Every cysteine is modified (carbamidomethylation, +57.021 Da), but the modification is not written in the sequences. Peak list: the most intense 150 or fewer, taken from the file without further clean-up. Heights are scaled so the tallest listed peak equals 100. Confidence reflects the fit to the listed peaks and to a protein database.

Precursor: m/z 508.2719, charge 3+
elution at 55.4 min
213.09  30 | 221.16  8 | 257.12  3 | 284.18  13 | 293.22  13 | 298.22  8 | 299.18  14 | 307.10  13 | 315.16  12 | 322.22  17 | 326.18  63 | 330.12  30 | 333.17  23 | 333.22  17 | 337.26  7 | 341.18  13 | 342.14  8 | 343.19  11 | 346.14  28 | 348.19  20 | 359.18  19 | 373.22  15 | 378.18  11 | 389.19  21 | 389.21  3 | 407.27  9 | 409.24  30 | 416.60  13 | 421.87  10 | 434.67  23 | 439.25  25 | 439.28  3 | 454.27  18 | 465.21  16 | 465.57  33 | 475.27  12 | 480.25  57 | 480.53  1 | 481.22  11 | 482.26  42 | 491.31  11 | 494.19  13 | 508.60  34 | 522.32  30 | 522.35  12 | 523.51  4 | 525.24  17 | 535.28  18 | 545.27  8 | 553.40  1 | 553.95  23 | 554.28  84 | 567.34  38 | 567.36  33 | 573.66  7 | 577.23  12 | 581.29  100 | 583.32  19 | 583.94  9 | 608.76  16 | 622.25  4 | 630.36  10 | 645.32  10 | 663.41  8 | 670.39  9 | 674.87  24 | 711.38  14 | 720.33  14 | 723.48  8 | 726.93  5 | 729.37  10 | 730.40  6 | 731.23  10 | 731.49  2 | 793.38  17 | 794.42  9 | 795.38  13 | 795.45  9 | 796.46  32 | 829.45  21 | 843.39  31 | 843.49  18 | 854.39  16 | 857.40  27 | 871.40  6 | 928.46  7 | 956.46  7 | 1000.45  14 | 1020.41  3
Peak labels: nothing assigned
Likeliest peptide: unassigned
Observed mass: 1521.794 Da

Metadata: Sample conditions: extract: PBS wash with protease inhibitors. The digest was prepared with trypsin. Data acquired on timsTOF Pro.